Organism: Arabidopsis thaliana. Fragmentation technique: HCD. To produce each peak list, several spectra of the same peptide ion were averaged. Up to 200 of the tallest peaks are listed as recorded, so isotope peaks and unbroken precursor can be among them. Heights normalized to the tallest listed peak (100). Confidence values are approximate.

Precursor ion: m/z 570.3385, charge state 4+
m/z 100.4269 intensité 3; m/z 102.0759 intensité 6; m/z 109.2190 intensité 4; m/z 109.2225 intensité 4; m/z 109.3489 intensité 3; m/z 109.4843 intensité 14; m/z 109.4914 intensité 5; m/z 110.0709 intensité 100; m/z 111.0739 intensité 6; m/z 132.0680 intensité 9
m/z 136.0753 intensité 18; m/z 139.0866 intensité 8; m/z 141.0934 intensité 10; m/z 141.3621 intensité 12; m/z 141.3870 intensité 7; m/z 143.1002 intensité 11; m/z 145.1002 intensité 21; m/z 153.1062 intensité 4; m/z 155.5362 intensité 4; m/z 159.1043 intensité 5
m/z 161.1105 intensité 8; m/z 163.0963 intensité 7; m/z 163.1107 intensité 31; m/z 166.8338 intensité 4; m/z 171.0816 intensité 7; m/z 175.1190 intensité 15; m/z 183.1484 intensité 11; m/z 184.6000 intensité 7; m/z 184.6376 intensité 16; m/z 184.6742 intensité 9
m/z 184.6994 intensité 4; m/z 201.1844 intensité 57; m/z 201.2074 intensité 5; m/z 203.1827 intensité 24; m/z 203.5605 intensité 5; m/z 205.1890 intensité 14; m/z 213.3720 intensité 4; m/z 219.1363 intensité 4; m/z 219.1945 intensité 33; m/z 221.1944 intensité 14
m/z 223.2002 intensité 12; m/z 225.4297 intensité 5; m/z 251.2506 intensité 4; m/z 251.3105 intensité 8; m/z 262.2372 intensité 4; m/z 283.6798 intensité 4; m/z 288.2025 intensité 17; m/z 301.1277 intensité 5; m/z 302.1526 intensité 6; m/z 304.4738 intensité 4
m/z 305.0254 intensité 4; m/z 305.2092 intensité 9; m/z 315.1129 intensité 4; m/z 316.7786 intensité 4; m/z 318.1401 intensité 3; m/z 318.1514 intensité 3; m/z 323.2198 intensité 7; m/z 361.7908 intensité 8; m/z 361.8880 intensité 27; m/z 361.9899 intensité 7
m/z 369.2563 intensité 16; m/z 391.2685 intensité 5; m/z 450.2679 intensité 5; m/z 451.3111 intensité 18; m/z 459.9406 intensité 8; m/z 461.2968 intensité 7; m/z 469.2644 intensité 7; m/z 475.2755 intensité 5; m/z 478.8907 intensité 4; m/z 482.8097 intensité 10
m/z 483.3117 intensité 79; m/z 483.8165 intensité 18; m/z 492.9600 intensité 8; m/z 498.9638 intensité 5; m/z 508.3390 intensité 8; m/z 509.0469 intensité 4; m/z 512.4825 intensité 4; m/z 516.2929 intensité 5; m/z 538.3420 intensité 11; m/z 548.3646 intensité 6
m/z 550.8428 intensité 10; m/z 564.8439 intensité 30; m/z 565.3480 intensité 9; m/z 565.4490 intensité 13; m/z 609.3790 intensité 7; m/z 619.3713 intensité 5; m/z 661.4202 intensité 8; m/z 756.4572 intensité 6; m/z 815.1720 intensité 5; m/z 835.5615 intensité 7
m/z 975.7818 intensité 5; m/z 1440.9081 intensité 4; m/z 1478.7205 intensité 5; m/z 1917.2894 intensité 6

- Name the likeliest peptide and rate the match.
  (+304.21)-K(+304.21)IDYHTGVFASK(+304.21) - 0.99

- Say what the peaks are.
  {"110.0709": "H immonium", "483.3117": "b3^2", "564.8439": "b4^2", "483.8165": "b3^2+i", "136.0753": "Y immonium", "451.3111": "y1", "369.2563": "b1^2", "538.3420": "y2", "305.2092": "intact tag", "565.3480": "b4^2+i", "609.3790": "y3", "111.0739": "H immonium+i", "756.4572": "y4", "475.2755": "b7^3"}